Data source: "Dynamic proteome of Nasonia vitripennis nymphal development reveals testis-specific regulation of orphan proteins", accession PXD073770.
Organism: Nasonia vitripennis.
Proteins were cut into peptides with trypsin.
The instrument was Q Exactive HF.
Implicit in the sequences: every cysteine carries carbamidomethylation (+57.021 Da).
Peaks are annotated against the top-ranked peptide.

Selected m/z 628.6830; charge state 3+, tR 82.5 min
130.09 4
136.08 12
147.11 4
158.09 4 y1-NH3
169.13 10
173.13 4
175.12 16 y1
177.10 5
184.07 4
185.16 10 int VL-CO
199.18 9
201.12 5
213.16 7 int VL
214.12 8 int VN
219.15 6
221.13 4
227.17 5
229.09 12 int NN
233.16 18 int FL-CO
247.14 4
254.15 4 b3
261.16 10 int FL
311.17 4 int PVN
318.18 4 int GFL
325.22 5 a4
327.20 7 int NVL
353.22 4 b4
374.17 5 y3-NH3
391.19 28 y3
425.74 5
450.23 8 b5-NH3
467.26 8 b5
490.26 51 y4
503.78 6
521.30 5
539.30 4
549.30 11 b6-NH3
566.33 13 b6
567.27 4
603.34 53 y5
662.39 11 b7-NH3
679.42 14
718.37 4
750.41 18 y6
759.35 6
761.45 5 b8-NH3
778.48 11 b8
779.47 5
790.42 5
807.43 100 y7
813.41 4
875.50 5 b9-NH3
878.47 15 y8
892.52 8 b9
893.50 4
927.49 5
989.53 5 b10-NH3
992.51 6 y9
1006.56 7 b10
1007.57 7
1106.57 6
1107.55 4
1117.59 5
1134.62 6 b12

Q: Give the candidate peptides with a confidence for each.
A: VGPVNVLVNNAGFLVSER
Confidence: secure, 99%